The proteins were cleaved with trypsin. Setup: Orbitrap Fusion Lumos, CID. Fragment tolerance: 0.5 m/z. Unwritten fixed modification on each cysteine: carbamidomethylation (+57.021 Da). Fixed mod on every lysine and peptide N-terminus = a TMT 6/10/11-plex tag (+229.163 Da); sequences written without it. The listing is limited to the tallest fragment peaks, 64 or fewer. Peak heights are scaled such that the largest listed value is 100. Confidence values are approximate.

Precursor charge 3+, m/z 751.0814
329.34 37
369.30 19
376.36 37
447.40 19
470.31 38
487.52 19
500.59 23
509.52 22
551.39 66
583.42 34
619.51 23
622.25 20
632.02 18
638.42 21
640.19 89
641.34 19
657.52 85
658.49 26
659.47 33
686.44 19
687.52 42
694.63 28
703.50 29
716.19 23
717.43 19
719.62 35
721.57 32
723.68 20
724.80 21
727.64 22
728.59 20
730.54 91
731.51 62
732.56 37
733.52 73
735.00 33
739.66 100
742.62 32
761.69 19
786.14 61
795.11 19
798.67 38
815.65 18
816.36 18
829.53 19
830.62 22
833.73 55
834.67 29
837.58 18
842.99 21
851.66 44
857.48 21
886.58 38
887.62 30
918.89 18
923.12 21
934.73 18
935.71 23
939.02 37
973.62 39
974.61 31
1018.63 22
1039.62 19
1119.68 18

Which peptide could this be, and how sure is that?
1. LLYLTTTNESGVFITGHR: 99%

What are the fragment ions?
* 369.30 = y3
* 470.31 = y4
* 583.42 = y5
* 730.54 = y6
* 829.53 = y7
* 886.58 = y8
* 973.62 = y9
* 487.52 = y9++
* 659.47 = y12++
* 619.51 = b3
* 833.73 = b5
* 934.73 = b6
* 640.19 = b9++
* 761.69 = b12++
* 815.65 = b5-H2O
* 834.67 = b5 isotope
* 974.61 = y9 isotope

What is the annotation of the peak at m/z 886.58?
m/z 886.58 is y8: the last 8 residues (GVFITGHR), charge 1+.